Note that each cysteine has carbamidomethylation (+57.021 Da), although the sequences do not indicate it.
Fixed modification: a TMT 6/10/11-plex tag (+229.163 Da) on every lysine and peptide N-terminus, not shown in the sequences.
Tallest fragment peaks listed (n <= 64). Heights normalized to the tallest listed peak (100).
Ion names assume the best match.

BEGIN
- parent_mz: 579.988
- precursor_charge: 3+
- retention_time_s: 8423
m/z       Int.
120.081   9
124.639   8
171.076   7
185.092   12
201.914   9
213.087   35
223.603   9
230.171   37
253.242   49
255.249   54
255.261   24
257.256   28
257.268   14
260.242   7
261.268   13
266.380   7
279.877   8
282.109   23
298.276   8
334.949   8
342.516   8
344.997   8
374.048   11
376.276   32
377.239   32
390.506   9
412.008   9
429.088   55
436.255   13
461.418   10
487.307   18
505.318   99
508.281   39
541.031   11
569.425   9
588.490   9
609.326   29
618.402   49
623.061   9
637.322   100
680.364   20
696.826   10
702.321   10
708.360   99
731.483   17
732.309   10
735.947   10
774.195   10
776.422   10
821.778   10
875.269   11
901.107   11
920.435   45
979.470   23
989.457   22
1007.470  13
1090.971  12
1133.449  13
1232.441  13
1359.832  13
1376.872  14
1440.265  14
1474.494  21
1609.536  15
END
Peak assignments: y1 +K 376.276 | y2 +E 505.318 | y3 +I 618.402 | y4 +L 731.483 | b1 +F 377.239 | b2 +M 508.281 | b3 +E 637.322 | b4 +A 708.360 | b6 +PD 920.435 | b7 +S 1007.470 | y2-H2O 487.307 | b7-H2O 989.457 | a3 609.326 | a4 680.364 | a7 979.470 | int(PD-CO) 185.092 | int(PD) 213.087 | imm F 120.081 | tag ion 230.171
Likeliest peptide: FMEAPDSLIEK - 0.99
Modified residues: only the fixed ones; Molecular formula: C73[13C]8H130N14[15N]2O23S; Monoisotopic mass: 1736.9425 Da; Matched intensity: 53%; Bond coverage: 9 of 10; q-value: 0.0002; Taxon: Cyprinodon variegatus; Neutral mass: 1736.942 Da; Order taken from the database: P5-D6

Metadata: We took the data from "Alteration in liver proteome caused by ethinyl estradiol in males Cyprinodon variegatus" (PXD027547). The biological material was derived from Cyprinodon variegatus. The study asks how the synthetic estrogen ethinyl estradiol changes the liver proteome of adult male sheepshead minnow. Fish were exposed to 100 ng/L ethinyl estradiol or a DMSO solvent control for 7 days. Five pools per treatment, each of three fish, were labelled in one TMT10-plex set and split into 8 fractions. Proteins were digested with trypsin. The instrument was LTQ Orbitrap Elite.